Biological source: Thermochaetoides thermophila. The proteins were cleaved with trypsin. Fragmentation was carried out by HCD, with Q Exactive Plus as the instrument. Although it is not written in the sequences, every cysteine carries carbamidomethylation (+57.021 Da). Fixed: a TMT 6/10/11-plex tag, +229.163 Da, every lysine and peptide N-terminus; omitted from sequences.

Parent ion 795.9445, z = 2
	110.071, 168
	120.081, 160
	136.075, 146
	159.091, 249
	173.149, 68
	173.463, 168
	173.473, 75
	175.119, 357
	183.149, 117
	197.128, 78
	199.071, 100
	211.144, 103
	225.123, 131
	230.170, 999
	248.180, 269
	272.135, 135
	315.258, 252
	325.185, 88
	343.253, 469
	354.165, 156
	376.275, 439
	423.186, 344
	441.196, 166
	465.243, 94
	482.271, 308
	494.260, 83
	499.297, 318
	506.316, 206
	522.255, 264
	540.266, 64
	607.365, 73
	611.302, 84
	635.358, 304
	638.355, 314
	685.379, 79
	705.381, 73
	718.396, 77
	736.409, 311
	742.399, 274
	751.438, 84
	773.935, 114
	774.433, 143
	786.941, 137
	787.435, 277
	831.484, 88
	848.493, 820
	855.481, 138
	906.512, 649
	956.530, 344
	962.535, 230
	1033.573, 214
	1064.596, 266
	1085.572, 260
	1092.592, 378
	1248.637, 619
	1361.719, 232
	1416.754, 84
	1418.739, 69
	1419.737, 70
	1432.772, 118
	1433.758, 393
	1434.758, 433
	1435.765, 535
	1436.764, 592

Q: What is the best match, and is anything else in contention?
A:
#1 LYETIGWPLNR: confident

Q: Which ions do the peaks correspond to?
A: 136.075 is immonium Y, 159.091 is immonium W, 175.119 is y1+, 183.149 is int. PL-CO, 211.144 is int. PL, 230.170 is intact tag, 272.135 is y2-NH3+, 315.258 is a1+, 325.185 is int. PLN, 343.253 is b1+, 482.271 is y4-NH3+, 499.297 is y4+, 506.316 is b2+, 607.365 is a3+, 635.358 is b3+, 685.379 is y5+, 718.396 is b4-H2O+, 736.409 is b4+, 742.399 is y6+, 786.941 is prec-H2O++, 787.435 is prec-NH3++, 831.484 is b5-H2O+, 855.481 is y7+, 906.512 is b6+, 956.530 is y8+, 1064.596 is a7+, 1085.572 is y9+, 1092.592 is b7+, 1248.637 is y10+